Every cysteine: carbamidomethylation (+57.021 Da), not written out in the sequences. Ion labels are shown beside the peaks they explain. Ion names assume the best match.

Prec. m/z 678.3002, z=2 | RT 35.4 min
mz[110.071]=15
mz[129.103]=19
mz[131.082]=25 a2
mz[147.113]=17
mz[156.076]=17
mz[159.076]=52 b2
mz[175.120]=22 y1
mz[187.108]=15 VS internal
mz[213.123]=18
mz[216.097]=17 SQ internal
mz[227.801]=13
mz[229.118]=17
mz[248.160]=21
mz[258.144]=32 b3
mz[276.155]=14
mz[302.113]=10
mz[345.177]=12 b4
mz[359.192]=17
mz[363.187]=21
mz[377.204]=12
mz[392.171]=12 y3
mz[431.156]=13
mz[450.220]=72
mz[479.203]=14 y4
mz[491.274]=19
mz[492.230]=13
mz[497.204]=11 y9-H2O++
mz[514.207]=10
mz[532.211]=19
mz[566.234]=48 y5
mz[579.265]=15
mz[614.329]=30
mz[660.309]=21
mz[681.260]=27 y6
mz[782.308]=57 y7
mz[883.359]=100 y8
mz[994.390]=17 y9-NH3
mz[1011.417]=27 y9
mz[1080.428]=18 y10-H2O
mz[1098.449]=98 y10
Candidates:
#1 SAVSQTTDSSGCR	0.90
Modified residues: only the fixed ones
Molecular formula: C50H86N18O24S
Error: +5.6 ppm
Explained intensity: 59%
Cleavages seen: 10 of 12
Taxon: Mus musculus
Neutral mass: 1354.586 Da
Residues the ladder does not order: S1-A2, G11-C12

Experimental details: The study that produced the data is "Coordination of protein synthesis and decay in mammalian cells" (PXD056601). The sample derives from Mus musculus. FASP digestion (TCEP reduction, iodoacetamide alkylation, trypsin/LysC), C18 StageTip desalting; nanoLC on 50 cm C18 column, 150 min gradient, Orbitrap Exploris 480, data-dependent HCD acquisition, label-free quantification. Proteolysis was carried out with trypsin. Fragmentation: HCD; instrument: Orbitrap Exploris 480.